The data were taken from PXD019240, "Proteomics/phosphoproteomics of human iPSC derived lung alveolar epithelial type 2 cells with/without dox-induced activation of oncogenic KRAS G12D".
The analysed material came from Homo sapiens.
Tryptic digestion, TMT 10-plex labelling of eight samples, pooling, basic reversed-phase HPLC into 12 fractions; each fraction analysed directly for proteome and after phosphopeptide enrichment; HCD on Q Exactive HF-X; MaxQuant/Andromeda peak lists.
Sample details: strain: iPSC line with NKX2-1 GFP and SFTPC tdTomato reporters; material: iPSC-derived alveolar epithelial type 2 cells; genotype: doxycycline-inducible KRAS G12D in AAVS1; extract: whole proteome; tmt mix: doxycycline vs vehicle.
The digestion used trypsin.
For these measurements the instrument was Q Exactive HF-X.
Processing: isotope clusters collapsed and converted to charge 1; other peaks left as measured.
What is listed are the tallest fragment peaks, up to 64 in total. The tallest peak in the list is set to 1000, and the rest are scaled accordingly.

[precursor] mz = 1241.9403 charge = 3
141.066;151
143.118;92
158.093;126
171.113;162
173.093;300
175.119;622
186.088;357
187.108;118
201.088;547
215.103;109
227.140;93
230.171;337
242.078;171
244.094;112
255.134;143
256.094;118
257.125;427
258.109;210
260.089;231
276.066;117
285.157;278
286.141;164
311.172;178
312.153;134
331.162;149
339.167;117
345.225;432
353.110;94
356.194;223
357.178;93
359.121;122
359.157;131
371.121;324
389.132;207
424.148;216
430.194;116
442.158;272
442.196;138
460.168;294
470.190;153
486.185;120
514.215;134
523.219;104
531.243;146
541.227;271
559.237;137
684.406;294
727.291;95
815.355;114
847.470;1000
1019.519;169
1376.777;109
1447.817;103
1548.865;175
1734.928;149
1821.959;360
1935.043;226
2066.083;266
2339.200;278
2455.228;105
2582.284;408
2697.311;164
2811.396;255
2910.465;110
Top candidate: AEGSDVANAVLDGADC(+57.02)IMLSGETAK(+229.16)GDYPLEAVR
Assignment confidence: firm
Share of listed intensity explained: 78% | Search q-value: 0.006 | Species: Homo sapiens | Measured neutral mass: 3722.799 Da | Stretches of unproven order: A1-E2, S4-D5, A7-A9, V10-L11, G13-D15, C16-I17, G21-E22, G26-D27, P29-E31, A32-V33
Ions assigned:
141.066;151 = none
143.118;92 = int VA-CO
158.093;126 = y1-NH3
171.113;162 = int VA
173.093;300 = a2
175.119;622 = y1
186.088;357 = int AN
187.108;118 = int DV-CO
201.088;547 = b2
215.103;109 = int DV
227.140;93 = none
230.171;337 = whole tag
242.078;171 = int GSD-H2O
244.094;112 = int DGA
255.134;143 = none
256.094;118 = none
257.125;427 = int ANA
258.109;210 = b3
260.089;231 = int GSD
276.066;117 = int DC(+57.02)
285.157;278 = int VAN
286.141;164 = int DVA
311.172;178 = none
312.153;134 = none
331.162;149 = none
339.167;117 = none
345.225;432 = y3
353.110;94 = none
356.194;223 = int VANA
357.178;93 = int LDGA
359.121;122 = int DGAD
359.157;131 = int GSDV
371.121;324 = none
389.132;207 = int EGSD
424.148;216 = none
430.194;116 = none
442.158;272 = b5-H2O
442.196;138 = none
460.168;294 = b5
470.190;153 = none
486.185;120 = none
514.215;134 = none
523.219;104 = none
531.243;146 = a6
541.227;271 = b6-H2O
559.237;137 = b6
684.406;294 = y6
727.291;95 = b8-NH3
815.355;114 = b9
847.470;1000 = y7
1019.519;169 = y9
1376.777;109 = y10
1447.817;103 = y11
1548.865;175 = y12
1734.928;149 = y14
1821.959;360 = y15
1935.043;226 = y16
2066.083;266 = y17
2339.200;278 = y19
2455.228;105 = none
2582.284;408 = y22
2697.311;164 = y23
2811.396;255 = none
2910.465;110 = none